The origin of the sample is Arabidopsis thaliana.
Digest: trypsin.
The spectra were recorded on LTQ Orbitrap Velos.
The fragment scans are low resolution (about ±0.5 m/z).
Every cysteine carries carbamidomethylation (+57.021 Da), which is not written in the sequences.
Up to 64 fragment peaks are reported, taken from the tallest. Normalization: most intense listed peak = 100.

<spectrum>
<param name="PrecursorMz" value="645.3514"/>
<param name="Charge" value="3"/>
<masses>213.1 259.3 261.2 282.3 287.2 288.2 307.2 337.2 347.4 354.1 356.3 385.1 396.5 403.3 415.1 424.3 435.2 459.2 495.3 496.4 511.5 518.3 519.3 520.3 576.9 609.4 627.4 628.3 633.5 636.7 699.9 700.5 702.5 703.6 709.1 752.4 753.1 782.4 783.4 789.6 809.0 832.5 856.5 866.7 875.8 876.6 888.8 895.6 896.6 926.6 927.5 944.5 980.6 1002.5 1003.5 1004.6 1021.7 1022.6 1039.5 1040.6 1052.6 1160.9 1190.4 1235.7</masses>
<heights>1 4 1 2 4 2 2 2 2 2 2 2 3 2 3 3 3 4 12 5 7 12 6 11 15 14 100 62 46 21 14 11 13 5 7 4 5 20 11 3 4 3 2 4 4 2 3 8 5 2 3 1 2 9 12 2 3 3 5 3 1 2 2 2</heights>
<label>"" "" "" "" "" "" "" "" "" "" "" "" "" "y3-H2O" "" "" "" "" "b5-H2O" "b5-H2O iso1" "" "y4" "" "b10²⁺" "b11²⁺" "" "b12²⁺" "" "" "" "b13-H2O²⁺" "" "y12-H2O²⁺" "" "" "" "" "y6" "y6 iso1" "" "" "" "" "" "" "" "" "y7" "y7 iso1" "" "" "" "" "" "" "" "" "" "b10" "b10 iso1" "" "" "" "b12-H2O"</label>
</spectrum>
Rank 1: EAVNVS[Formyl]LANLLTYPFVR (25%); or [Formyl]-EAVNVSLANLLTYPFVR (10%)
Observed mass: 1933.032 Da